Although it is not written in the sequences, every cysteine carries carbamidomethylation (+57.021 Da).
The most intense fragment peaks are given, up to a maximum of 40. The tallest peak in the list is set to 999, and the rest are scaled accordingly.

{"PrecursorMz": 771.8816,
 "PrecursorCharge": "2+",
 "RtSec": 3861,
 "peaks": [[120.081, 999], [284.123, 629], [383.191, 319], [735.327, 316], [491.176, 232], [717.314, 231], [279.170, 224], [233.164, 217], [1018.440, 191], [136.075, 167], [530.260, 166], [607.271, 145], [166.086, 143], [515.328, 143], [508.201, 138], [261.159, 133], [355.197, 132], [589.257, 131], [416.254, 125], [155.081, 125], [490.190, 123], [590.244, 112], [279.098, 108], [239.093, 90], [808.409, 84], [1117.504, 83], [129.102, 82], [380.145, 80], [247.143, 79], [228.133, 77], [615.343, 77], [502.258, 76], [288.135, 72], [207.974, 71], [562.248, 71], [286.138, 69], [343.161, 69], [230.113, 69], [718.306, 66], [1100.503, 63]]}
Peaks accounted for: 120.081 = Imm-F | 136.075 = Imm-Y | 155.081 = int. PG | 166.086 = y1 | 228.133 = int. VQ | 230.113 = b2 | 247.143 = int. VF | 261.159 = y2-18 | 279.098 = int. YD | 279.170 = y2 | 284.123 = int. PGE | 286.138 = int. GEV | 343.161 = int. DVQ | 380.145 = int. TYD | 383.191 = int. PGEV | 490.190 = b4-18 | 491.176 = b4-17 | 508.201 = b4 | 530.260 = int. PGEVF | 589.257 = b5-18 | 590.244 = b5-17 | 607.271 = b5 | 717.314 = b6-18 | 718.306 = b6-17 | 735.327 = b6 | 808.409 = y7 | 1018.440 = b9 | 1100.503 = b10-17 | 1117.504 = b10
Proposed peptide: QTYDVQPGEVFLF
Estimated confidence: very strong
Close rivals: none in contention
Mods: none
Elemental formula: C73H103N15O22
Calculated mass: 1541.7402 Da
Precursor error: +5.5 ppm
Bond coverage: 8 of 12
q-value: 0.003
Neutral mass: 1541.749 Da
Specificity: one end was not made by the enzyme
Order taken from the database: Q1-T2, Y3-D4, P7-E9

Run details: Peptides were produced with trypsin as the protease. Instrument = Q Exactive; fragmentation = HCD.